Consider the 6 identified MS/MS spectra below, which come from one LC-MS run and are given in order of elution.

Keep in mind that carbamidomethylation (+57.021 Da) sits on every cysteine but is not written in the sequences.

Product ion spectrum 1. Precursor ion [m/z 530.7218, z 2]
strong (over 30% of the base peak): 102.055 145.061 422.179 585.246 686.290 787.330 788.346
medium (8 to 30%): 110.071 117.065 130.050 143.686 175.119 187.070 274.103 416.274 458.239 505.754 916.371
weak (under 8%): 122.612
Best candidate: SGETTYSCR [firm]
Assigned peaks: 102.055 immonium E, 117.065 a2, 145.061 b2, 175.119 y1, 187.070 internal GE, 274.103 b3, 422.179 y3, 585.246 y4, 686.290 y5, 787.330 y6, 916.371 y7

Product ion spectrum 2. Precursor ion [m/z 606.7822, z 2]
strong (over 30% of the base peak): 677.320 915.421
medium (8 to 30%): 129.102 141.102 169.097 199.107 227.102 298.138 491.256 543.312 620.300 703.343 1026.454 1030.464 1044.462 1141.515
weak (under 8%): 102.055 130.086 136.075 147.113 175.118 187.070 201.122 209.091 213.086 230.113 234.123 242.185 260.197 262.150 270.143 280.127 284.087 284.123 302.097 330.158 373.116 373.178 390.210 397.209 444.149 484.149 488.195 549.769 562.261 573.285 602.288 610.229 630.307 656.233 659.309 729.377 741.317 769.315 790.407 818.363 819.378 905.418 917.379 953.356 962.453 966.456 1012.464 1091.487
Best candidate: APEPDCPGELK [firm]
Assigned peaks: 102.055 immonium E, 129.102 y1-H2O, 130.086 y1-NH3, 141.102 a2, 147.113 y1, 169.097 b2, 187.070 internal GE, 199.107 internal PE-CO, 209.091 internal PE-H2O, 213.086 internal PD, 227.102 internal PE, 242.185 y2-H2O, 260.197 y2, 270.143 a3, 280.127 b3-H2O, 284.123 internal PGE, 298.138 b3, 373.116 internal PDC, 397.209 internal PGEL, 543.312 y5, 562.261 y10-H2O(2+), 656.233 internal PDCPGE, 703.343 y6, 818.363 y7, 915.421 y8, 953.356 b9, 1026.454 y9-H2O, 1044.462 y9, 1141.515 y10

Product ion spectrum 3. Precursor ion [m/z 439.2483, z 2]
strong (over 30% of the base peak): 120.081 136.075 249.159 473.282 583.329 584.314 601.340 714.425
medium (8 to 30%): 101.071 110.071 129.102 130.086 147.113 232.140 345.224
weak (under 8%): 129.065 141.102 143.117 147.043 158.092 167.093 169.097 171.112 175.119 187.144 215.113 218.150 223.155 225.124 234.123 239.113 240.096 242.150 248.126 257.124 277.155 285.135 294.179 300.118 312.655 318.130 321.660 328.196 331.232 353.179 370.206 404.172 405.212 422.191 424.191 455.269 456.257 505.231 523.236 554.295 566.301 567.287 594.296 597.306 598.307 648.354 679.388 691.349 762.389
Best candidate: YLQQLGR [firm]
Assigned peaks: 101.071 immonium Q, 136.075 immonium Y, 143.117 internal LG-CO, 158.092 y1-NH3, 171.112 internal LG, 175.119 y1, 215.113 y2-NH3, 232.140 y2, 242.150 internal LQ, 249.159 a2, 257.124 internal QQ, 277.155 b2, 328.196 y3-NH3, 345.224 y3, 370.206 internal LQQ, 405.212 b3, 455.269 y4-H2O, 456.257 y4-NH3, 473.282 y4, 584.314 y5-NH3, 601.340 y5, 714.425 y6

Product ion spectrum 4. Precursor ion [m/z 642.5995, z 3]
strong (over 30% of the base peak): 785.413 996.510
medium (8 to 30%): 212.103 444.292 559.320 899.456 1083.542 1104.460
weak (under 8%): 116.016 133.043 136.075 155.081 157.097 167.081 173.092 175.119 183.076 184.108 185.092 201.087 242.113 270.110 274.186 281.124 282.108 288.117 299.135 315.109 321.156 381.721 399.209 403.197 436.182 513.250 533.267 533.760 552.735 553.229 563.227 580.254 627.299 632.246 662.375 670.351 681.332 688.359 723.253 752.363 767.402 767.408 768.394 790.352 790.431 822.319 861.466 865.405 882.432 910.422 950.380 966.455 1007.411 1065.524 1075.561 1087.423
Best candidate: PGFTCCVPGCYNNSHR [good]
Assigned peaks: 133.043 immonium C(cam), 136.075 immonium Y, 155.081 b2, 175.119 y1, 399.209 y3, 403.197 b4, 513.250 y4, 552.735 y9(2+), 563.227 b5, 627.299 y5, 723.253 b6, 790.352 y6, 822.319 b7, 950.380 y7, 1007.411 y8, 1087.423 y9-NH3, 1104.460 y9

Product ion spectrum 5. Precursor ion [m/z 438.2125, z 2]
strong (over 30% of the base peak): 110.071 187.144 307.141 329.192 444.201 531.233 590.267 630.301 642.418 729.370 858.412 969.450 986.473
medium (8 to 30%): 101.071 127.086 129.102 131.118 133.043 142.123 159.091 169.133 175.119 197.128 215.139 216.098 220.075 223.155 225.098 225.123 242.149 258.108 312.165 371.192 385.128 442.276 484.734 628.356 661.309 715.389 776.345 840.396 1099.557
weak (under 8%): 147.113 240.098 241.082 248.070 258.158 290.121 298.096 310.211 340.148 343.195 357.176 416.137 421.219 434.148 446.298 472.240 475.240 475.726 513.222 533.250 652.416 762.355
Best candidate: CSWLPGR [good]
Assigned peaks: 133.043 a1, 159.091 immonium W, 175.119 y1, 220.075 a2, 248.070 b2, 312.165 y3-NH3, 329.192 y3, 416.137 b3-H2O, 434.148 b3, 442.276 y4, 628.356 y5, 715.389 y6

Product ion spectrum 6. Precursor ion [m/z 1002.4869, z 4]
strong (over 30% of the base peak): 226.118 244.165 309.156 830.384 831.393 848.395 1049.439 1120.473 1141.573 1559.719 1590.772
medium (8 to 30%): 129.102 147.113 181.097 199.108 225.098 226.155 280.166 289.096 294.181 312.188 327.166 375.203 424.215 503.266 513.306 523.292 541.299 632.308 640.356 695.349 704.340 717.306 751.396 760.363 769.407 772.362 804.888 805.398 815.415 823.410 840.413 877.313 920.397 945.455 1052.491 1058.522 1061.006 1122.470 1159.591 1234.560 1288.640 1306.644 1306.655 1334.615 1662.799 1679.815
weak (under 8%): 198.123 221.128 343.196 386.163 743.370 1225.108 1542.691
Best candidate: SHGQHTSLPLTFTNSAPTVSGVVEPQTLAECQEQMPK [firm]
Assigned peaks: 129.102 y1-H2O, 147.113 y1, 181.097 internal PT-H2O, 198.123 internal PQ-CO, 199.108 internal PT, 225.098 b2, 226.118 internal PQ, 226.155 y2-H2O, 244.165 y2, 289.096 internal CQ, 309.156 internal PQT-H2O, 327.166 internal PQT, 343.196 internal QTL, 375.203 y3, 503.266 y4, 541.299 internal PTVSGV, 632.308 y5, 695.349 b13-H2O(2+), 717.306 b7-H2O, 760.363 y6, 804.888 b15(2+), 830.384 b8-H2O, 831.393 b16-H2O(2+), 840.413 b16(2+), 848.395 b8, 920.397 y7, 945.455 b9, 1049.439 y8, 1058.522 b10, 1061.006 b21(2+), 1120.473 y9, 1141.573 b11-H2O, 1159.591 b11, 1288.640 b12-H2O, 1306.655 b12, 1334.615 y11, 1542.691 y13-NH3, 1559.719 y13, 1590.772 b15-H2O, 1662.799 b16-NH3, 1679.815 b16

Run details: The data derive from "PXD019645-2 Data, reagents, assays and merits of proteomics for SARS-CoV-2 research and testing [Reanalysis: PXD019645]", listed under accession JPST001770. Protease for the digest: trypsin. The experiment used Orbitrap Fusion Lumos as its mass spectrometer.